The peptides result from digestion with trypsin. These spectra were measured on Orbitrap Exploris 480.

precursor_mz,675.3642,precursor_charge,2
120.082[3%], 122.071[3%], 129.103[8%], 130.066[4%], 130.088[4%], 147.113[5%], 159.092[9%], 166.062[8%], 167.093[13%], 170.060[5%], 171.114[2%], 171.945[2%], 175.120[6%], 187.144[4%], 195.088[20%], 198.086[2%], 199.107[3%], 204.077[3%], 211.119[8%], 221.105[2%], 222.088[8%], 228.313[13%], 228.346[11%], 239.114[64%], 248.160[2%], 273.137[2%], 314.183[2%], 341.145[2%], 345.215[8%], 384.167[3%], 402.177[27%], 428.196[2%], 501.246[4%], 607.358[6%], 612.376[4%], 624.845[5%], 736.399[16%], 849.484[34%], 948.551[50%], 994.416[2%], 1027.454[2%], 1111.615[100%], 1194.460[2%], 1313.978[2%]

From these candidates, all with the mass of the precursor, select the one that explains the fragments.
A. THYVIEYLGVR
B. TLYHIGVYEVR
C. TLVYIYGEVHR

A, THYVIEYLGVR. Matching the b and y ions to the spectrum gives 10 for A, 2 for B and 2 for C.

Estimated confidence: very high, 99%
Peak labels: 171.114 -> internal LG | 175.120 -> y1 | 211.119 -> a2 | 221.105 -> b2-18 | 239.114 -> b2 | 314.183 -> y3-17 | 384.167 -> b3-18 | 402.177 -> b3 | 501.246 -> b4 | 607.358 -> y5 | 624.845 -> y10^2+ | 736.399 -> y6 | 849.484 -> y7 | 948.551 -> y8 | 1111.615 -> y9